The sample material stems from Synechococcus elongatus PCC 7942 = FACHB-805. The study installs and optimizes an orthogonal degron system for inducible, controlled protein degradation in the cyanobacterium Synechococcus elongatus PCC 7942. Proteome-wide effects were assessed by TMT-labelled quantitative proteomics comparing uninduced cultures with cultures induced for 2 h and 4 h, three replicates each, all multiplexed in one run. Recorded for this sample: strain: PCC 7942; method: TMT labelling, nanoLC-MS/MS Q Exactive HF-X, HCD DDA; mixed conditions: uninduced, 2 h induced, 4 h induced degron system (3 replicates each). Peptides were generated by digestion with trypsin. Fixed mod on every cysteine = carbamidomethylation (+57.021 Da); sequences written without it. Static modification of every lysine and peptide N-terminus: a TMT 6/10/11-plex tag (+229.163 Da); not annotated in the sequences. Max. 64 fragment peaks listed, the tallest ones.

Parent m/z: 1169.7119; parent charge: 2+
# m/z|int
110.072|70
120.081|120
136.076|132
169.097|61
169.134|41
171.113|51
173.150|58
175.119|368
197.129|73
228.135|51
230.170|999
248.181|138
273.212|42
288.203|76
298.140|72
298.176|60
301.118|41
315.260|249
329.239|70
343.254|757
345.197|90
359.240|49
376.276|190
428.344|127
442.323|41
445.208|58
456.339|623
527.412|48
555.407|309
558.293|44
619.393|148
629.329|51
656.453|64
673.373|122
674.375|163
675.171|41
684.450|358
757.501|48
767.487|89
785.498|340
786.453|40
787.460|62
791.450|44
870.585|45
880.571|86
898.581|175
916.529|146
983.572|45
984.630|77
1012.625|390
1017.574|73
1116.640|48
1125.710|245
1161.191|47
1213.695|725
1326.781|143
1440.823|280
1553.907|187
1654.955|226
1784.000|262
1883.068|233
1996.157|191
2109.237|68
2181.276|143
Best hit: LIVETLNLPVTPAEFLAIR, probable, 90%
Elemental formula: C107[13C]4H185N24[15N]O29
Precursor error: +9.3 ppm
Backbone bonds with an ion: 15 of 18
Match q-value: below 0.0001
Observed mass: 2337.409 Da
Stretches of unproven order: P12-E14, F15-L16
Peaks accounted for: 230.170 (intact tag), 343.254 (b1+), 1213.695 (y11+), 456.339 (b2+), 1012.625 (b7+), 175.119 (y1+), 684.450 (b4+), 785.498 (b5+), 555.407 (b3+), 1440.823 (y13+), 1784.000 (y16+), 315.260 (a1+), 1125.710 (b8+), 1883.068 (y17+), 1654.955 (y15+), 1996.157 (y18+), 1553.907 (y14+), 898.581 (b6+), 619.393 (y5+), 916.529 (y8+), 1326.781 (y12+), 428.344 (a2+), 120.081 (immonium F), 767.487 (b5-H2O+), 880.571 (b6-H2O+), 984.630 (a7+), 288.203 (y2+), 1017.574 (y9+), 197.129 (PV internal), 298.140 (PAE internal), 656.453 (a4+), 169.097 (PA internal), 298.176 (PVT internal), 445.208 (PAEF internal), 228.135 (LN internal), 629.329 (PAEFLA internal), 359.240 (y3+), 757.501 (a5+), 527.412 (a3+), 1116.640 (y10+), 1161.191 (p-NH3++), 870.585 (a6+), 558.293 (PAEFL internal), 169.134 (PV-CO internal)